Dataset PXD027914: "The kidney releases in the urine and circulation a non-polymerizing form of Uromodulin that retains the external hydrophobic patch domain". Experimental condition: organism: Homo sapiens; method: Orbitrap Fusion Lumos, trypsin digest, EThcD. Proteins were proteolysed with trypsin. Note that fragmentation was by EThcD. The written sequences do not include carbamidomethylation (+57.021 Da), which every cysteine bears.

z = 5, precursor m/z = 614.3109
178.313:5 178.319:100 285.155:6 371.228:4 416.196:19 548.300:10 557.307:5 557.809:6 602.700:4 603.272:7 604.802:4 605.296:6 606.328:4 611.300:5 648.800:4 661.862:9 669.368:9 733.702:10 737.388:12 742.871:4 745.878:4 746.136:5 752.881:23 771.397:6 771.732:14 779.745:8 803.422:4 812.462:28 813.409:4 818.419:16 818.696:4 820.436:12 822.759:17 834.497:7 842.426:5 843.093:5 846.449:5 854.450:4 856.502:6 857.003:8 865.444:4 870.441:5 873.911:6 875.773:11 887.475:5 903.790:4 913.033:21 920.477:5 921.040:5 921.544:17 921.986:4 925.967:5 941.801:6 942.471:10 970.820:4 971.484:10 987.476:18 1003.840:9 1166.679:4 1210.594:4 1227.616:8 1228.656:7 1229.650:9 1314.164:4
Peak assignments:
| m/z | ion |
|---|---|
| 870.441 | z8 |
| 548.300 | z10++ +KP |
| 661.862 | z12++ +LN |
| 779.745 | z20+++ |
| 822.759 | z21+++ +E |
| 865.444 | z22+++ +Q |
| 903.790 | z23+++ +D |
| 941.801 | z24+++ +N |
| 603.272 | c5 |
| 648.800 | c10++ |
| 873.911 | c14++ |
| 987.476 | c16++ +LN |
| 733.702 | c18+++ +KP |
| 771.397 | c19+++ +L |
| 875.773 | c22+++ +DPT |
| 970.820 | c25+++ +DVA |
| 771.732 | c19+++ 13C |
Candidates, best first:
#1 LDNDQELQHWLHAELNKPLDPTDVAR, strong, 90%
Mods: none; Theoretical neutral mass: 3066.5159 Da; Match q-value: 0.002; Neutral mass: 3066.518 Da